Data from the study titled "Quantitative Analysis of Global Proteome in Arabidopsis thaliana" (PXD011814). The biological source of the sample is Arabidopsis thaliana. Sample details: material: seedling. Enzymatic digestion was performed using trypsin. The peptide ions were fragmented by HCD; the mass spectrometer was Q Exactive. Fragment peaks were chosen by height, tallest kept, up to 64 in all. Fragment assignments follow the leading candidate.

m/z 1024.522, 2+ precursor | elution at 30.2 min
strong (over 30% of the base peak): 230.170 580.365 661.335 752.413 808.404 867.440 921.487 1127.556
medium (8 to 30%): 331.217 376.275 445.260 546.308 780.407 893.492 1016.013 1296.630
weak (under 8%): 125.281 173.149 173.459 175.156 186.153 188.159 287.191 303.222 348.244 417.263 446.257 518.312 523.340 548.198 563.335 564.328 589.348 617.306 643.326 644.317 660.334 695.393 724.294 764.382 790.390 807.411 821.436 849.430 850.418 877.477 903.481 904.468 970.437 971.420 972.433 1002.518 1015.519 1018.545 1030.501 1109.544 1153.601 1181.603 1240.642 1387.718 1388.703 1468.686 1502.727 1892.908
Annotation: 661.34 -> b(4), 752.41 -> y(5), 808.40 -> b(5), 580.37 -> y(3), 921.49 -> b(6), 1127.56 -> y(8), 867.44 -> y(6), 230.17 -> whole tag, 376.28 -> y(1), 893.49 -> a(6), 1296.63 -> b(9), 780.41 -> a(5), 331.22 -> b(1), 445.26 -> b(2), 1016.01 -> precursor-17^2, 546.31 -> b(3), 1030.50 -> y(7), 1181.60 -> b(8), 1240.64 -> y(9), 1387.72 -> y(10), 695.39 -> y(4), 518.31 -> a(3), 303.22 -> a(1), 1015.52 -> precursor-18^2, 523.34 -> y(2), 1468.69 -> b(11), 1109.54 -> y(8)-18, 1018.55 -> b(7), 850.42 -> y(6)-17, 903.48 -> b(6)-18, 1153.60 -> a(8), 643.33 -> b(4)-18, 548.20 -> internal PYN[Deamidated]GD, 904.47 -> b(6)-17, 417.26 -> a(2), 849.43 -> y(6)-18, 790.39 -> b(5)-18, 1502.73 -> y(11), 563.34 -> y(3)-17
Peptide matches:
* [TMT6plex]-TNTDFLPYN[Deamidated]GDGFK[TMT6plex] | 0.99
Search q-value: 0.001
Source protein: Oxygen-evolving enhancer protein 2-1, chloroplastic (PSBP1, Q42029)
Observed mass: 2047.029 Da